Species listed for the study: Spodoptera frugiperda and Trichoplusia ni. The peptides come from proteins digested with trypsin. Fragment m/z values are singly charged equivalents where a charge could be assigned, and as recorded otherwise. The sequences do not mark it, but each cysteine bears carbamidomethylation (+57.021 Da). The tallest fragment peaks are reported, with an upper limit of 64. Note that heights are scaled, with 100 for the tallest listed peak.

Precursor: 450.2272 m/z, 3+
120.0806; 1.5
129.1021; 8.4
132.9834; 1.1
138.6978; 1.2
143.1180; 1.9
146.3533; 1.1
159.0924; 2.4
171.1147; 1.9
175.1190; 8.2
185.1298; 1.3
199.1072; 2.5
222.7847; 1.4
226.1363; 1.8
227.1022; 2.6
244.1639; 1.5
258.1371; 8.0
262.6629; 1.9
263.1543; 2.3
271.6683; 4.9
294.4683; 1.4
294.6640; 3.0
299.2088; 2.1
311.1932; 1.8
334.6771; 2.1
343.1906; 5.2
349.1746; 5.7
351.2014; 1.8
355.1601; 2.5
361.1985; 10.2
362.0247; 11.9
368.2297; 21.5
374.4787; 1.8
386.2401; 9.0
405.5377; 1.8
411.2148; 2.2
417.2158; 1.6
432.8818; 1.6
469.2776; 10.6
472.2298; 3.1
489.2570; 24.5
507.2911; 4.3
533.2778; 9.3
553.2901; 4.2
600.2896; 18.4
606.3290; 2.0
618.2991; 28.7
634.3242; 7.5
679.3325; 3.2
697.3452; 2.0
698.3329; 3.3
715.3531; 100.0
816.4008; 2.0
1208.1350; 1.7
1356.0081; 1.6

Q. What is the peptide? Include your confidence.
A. KGISM(ox)TPEQWR
Confidence: 0.99

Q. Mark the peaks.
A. 175.1190 y1, 361.1985 y2, 489.2570 y3, 618.2991 y4, 715.3531 y5, 816.4008 y6, 299.2088 b3, 386.2401 b4, 533.2778 b5, 634.3242 b6, 343.1906 y2-H2O, 472.2298 y3-NH3, 600.2896 y4-H2O, 697.3452 y5-H2O, 698.3329 y5-NH3, 349.1746 y5-H2O(2+), 368.2297 b4-H2O, 469.2776 b5-CH4SO, 258.1371 b5-H2O(2+), 606.3290 a6, 143.1180 int(GI-CO), 171.1147 int(GI), 199.1072 int(TP), 227.1022 int(PE), 355.1601 int(PEQ), 159.0924 imm. W

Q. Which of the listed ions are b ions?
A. b3, b4, b5 and b6.

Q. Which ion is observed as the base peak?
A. m/z: 715.3531 | Ion: y5 | Description: the last 5 residues (PEQWR), charge 1+

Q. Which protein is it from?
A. RNA polymerase II transcriptional coactivator-like (LOC113502871, A0A7E5WI86, Trichoplusia ni), residues 119 to 129.

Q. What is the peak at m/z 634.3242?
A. The annotation at m/z 634.3242 is b6, which stands for the first 6 residues (KGISMT), charge 1+.